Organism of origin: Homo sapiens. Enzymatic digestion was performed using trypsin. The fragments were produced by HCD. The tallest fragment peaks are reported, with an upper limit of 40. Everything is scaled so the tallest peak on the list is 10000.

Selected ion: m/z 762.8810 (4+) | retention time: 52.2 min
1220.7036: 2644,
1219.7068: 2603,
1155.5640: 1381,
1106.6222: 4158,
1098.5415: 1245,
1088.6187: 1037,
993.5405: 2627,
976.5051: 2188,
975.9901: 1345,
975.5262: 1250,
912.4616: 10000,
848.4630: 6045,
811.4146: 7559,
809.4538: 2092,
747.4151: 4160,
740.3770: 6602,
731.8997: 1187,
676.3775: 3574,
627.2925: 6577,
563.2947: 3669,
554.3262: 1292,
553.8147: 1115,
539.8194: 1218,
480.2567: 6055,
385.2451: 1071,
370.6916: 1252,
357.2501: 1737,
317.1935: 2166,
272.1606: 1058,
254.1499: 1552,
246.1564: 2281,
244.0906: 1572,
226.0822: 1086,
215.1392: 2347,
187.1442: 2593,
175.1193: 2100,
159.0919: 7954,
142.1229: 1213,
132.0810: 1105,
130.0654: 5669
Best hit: LTGILSHSPSLLNETSENGWTALM(ox)YAAR (confidence 0.99)
Modified residues: oxidation on M24 | Elemental formula: C133H210N36O44S | Calculated mass: 3047.5022 Da | Precursor error: -2.4 ppm | Share of listed intensity explained: 87% | Measured neutral mass: 3047.495 Da | Residues the ladder does not order: L1-T2, L5-S8, P9-S10, N13-E14, T15-N18
Fragment assignments: [(159.0919, "immonium W"), (175.1193, "y1"), (187.1442, "a2"), (215.1392, "b2"), (246.1564, "y2"), (254.1499, "b3-H2O"), (272.1606, "b3"), (317.1935, "y3"), (357.2501, "a4"), (370.6916, "y6++"), (385.2451, "b4"), (480.2567, "y4"), (553.8147, "b11++"), (563.2947, "y5-CH4SO"), (627.2925, "y5"), (676.3775, "y6-CH4SO"), (731.8997, "b14++"), (740.3770, "y6"), (747.4151, "y7-CH4SO"), (809.4538, "b8"), (811.4146, "y7"), (848.4630, "y8-CH4SO"), (912.4616, "y8"), (975.5262, "b10-H2O"), (975.9901, "b19++"), (993.5405, "b10"), (1088.6187, "b11-H2O"), (1098.5415, "y9"), (1106.6222, "b11"), (1155.5640, "y10"), (1219.7068, "b12"), (1220.7036, "b12 iso1")]